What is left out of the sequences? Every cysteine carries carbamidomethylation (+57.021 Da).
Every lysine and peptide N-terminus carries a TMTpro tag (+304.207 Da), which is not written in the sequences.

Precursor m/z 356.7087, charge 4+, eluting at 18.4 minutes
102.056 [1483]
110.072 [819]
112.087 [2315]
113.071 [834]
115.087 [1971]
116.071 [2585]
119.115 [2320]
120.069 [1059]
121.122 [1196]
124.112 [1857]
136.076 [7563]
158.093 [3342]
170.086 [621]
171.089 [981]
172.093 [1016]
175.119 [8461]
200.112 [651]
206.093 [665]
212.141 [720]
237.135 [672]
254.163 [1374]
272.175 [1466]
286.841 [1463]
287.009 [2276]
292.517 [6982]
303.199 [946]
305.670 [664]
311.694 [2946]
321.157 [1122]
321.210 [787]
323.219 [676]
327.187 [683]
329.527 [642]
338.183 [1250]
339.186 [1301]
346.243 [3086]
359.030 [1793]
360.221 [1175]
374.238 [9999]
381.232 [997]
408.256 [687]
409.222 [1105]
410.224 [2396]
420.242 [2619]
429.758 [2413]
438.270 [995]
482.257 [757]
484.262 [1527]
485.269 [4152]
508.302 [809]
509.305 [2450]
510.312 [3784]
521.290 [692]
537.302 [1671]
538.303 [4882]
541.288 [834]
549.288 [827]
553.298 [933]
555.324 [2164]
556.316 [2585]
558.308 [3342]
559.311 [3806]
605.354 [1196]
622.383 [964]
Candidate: DEPRPPRPR
Probability: 98%
Modifications: only the fixed ones
Calculated monoisotopic mass: 1422.8016 Da
Precursor error: +2.8 ppm
Backbone bonds with an ion: 5 of 8
Protein match: Dapper homolog 3 (Dact3, Q0PHV7)
Measured neutral mass: 1422.806 Da
Residues whose order the peaks leave open: P3-R4, P5-R7
Peak labels: imm(E) (102.06); imm(R-NH3) (112.09); y1-NH3 (158.09); y1 (175.12); y2-H2O (254.16); y2 (272.18); y7+++ (292.52); y5++ (311.69); y6-NH3++ (381.23); b1 (420.24); y7-NH3++ (429.76); y7++ (438.27); y4-NH3 (508.30); a2 (521.29); b2 (549.29); y5-NH3 (605.35); y5 (622.38)

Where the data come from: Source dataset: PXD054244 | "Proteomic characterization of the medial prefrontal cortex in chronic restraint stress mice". Sampled organism(s): Mus musculus. Sample conditions: material: medial prefrontal cortex. The proteins underwent trypsin digestion. Instrument used: Orbitrap Fusion Lumos.